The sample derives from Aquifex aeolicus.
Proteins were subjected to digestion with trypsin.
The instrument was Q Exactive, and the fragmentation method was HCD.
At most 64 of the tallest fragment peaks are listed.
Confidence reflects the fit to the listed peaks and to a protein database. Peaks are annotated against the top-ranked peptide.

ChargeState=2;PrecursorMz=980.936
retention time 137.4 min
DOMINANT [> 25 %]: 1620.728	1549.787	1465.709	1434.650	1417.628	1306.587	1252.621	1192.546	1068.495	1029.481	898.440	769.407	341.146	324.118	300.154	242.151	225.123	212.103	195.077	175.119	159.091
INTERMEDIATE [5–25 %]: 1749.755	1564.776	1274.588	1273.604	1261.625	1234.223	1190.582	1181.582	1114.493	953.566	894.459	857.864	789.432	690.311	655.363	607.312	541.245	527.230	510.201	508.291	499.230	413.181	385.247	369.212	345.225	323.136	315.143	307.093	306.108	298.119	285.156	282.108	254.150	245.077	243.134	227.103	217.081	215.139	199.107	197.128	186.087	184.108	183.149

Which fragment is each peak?
y(1) 175.119 | y(3) 345.225 | y(4) 508.291 | y(5) 655.363 | y(6) 769.407 | y(7) 898.440 | y(8) 1029.481 | y(9) 1192.546 | y(10) 1306.587 | y(11) 1434.650 | y(12) 1620.728 | y(13) 1749.755 | b(2) 212.103 | b(3) 341.146 | b(4) 527.230 | y(11)-NH3 1417.628 | b(2)-NH3 195.077 | b(3)-H2O 323.136 | b(3)-NH3 324.118 | b(4)-NH3 510.201 | a(2) 184.108 | a(4) 499.230 | int(PE-CO) 199.107 | int(PE) 227.103 | int(WQ) 315.143 | int(PEW) 413.181 | int(PEWQ) 541.245 | imm. W 159.091

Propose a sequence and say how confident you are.
NPEWQNYMENFYGLR, probability 99%